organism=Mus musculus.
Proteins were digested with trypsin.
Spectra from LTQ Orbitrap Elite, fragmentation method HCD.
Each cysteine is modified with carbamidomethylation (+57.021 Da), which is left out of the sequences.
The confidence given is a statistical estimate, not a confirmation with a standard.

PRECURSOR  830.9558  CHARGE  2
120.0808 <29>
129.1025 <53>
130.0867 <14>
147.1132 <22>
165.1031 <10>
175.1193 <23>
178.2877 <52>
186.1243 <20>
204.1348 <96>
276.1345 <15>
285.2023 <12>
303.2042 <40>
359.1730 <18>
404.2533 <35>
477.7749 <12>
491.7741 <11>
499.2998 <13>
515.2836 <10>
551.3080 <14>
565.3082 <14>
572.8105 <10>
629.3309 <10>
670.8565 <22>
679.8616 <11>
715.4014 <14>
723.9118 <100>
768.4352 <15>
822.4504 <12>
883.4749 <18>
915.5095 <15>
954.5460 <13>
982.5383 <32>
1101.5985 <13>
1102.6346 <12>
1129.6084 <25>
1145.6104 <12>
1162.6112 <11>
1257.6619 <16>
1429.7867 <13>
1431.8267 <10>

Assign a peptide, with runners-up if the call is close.
VDKRPSEAVFQTVGK
Reliability: firm

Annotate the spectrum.
- y(13)++, 723.9118
- y(2), 204.1348
- y(1)-H2O, 129.1025
- y(3), 303.2042
- y(4), 404.2533
- b(9), 982.5383
- imm F, 120.0808
- b(10), 1129.6084
- b(12)-H2O++, 670.8565
- y(1), 147.1132
- y(2)-H2O, 186.1243
- b(8), 883.4749
- b(11), 1257.6619
- internal FQ, 276.1345
- b(10)++, 565.3082
- y(13)-NH3++, 715.4014
- y(1)-NH3, 130.0867
- y(13)-NH3, 1429.7867
- a(9), 954.5460
- b(4), 499.2998
- precursor-NH3++, 822.4504
- y(11)-NH3, 1145.6104
- y(11), 1162.6112
- b(9)++, 491.7741
- b(12)++, 679.8616
- y(11)-H2O++, 572.8105
- b(11)++, 629.3309
- y(5)-NH3, 515.2836

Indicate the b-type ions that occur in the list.
b4, b8, b9, b10, b11 and b12.